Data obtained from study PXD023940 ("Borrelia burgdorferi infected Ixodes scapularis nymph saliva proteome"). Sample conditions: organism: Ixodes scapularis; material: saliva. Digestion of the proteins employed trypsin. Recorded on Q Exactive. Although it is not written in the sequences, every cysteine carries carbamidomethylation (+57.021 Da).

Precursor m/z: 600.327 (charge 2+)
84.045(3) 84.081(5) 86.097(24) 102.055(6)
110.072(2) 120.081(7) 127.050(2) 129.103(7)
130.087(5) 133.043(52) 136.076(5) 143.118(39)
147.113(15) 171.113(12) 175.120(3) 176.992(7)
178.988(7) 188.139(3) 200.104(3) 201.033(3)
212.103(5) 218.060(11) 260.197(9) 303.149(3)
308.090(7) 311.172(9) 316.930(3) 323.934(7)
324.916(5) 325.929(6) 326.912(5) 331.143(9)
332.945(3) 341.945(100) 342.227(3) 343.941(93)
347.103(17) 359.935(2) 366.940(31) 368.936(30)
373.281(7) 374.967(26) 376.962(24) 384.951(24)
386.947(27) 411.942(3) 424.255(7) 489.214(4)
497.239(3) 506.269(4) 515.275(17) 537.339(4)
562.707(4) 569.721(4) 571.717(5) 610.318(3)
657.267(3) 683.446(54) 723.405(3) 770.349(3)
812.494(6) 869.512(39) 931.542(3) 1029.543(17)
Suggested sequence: GLCGEPNVLLK
Conf.: 0.99
Theoretical neutral mass: 1198.6380 Da | Backbone bonds with an ion: 7 of 10 | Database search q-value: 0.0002 | Neutral mass: 1198.639 Da | Order taken from the database: G1-L2, P6-V8
What each peak is:
  84.045 Imm-E-H2O
  84.081 Imm-K-NH3
  86.097 Imm-L/I
  102.055 Imm-E
  129.103 y1-H2O
  130.087 y1-NH3
  133.043 Imm-C(cam)
  143.118 a2
  147.113 y1
  171.113 b2
  260.197 y2
  303.149 a3
  311.172 int PNV
  331.143 b3
  342.227 y6^2
  347.103 int CGE
  373.281 y3
  424.255 int PNVL
  506.269 y9-H2O^2
  515.275 y9^2
  537.339 int PNVLL
  683.446 y6
  812.494 y7
  869.512 y8
  1029.543 y9